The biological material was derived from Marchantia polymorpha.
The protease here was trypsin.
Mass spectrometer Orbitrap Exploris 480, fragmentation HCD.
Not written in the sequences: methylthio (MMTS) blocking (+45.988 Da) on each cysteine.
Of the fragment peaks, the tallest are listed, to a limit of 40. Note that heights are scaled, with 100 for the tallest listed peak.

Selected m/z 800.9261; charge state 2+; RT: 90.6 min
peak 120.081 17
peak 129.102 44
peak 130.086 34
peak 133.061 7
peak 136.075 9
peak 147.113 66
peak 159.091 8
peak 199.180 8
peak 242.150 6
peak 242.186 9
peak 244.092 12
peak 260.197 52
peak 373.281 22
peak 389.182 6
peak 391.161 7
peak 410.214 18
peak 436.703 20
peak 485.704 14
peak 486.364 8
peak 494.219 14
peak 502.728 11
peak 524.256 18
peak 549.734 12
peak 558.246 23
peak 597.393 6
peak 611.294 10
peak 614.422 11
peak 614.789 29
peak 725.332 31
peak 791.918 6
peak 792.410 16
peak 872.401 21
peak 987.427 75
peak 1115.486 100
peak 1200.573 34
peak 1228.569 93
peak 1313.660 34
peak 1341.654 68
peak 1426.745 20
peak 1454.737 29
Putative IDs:
* RN[-17.0265]GVNSNFDQLLLK - 0.65
Precursor neutral mass: 1599.838 Da
Assignments: 120.081: imm. F, 129.102: y1-H2O, 130.086: y1-NH3, 147.113: y1, 242.150: QL internal, 242.186: y2-H2O, 244.092: DQ internal, 260.197: y2, 373.281: y3, 391.161: FDQ internal, 410.214: b4, 436.703: b8²⁺, 485.704: b9-NH3²⁺, 486.364: y4, 494.219: b9²⁺, 524.256: b5, 549.734: b10-NH3²⁺, 558.246: b10²⁺, 597.393: y5-NH3, 611.294: b6, 614.422: y5, 614.789: b11²⁺, 725.332: b7, 791.918: precursor-H2O²⁺, 792.410: precursor-NH3²⁺, 872.401: b8, 987.427: b9, 1115.486: b10, 1200.573: a11, 1228.569: b11, 1313.660: a12, 1341.654: b12, 1426.745: a13, 1454.737: b13